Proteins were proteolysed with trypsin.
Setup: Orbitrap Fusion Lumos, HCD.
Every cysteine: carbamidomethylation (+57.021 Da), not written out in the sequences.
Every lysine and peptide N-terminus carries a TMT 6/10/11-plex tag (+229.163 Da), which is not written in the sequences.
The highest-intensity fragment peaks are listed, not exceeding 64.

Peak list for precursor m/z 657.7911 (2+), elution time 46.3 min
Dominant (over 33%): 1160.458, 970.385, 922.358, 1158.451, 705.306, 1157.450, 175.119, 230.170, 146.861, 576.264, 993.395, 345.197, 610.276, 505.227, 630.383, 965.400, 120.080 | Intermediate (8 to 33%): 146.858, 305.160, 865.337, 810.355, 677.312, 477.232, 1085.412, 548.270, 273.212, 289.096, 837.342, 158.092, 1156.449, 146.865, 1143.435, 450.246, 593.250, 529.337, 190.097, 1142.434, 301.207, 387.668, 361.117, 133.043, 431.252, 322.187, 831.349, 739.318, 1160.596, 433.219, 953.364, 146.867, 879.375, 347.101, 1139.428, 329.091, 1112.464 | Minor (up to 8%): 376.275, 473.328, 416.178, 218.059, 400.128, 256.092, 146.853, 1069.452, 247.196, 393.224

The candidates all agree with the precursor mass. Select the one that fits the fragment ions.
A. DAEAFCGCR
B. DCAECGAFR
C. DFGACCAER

Answer: B
How many b and y ions does each candidate match? 3 for A, 15 for B and 3 for C.

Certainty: 0.99
Annotation: y8 at 970.39; b6 at 922.36; b4 at 705.31; y1 at 175.12; whole tag at 230.17; b3 at 576.26; b7 at 993.40; b1 at 345.20; y5 at 610.28; b2 at 505.23; a7 at 965.40; immonium F at 120.08; y2-17 at 305.16; b5 at 865.34; y7 at 810.36; a4 at 677.31; a2 at 477.23; a3 at 548.27; int(CGA) at 289.10; a5 at 837.34; y1-17 at 158.09; y4 at 450.25; y5-17 at 593.25; int(CAE) at 361.12; immonium C(cam) at 133.04; y2 at 322.19; y6 at 739.32; y4-17 at 433.22; y8-17 at 953.36; int(ECG) at 347.10; int(ECG-18) at 329.09; int(CG) at 218.06; y3 at 393.22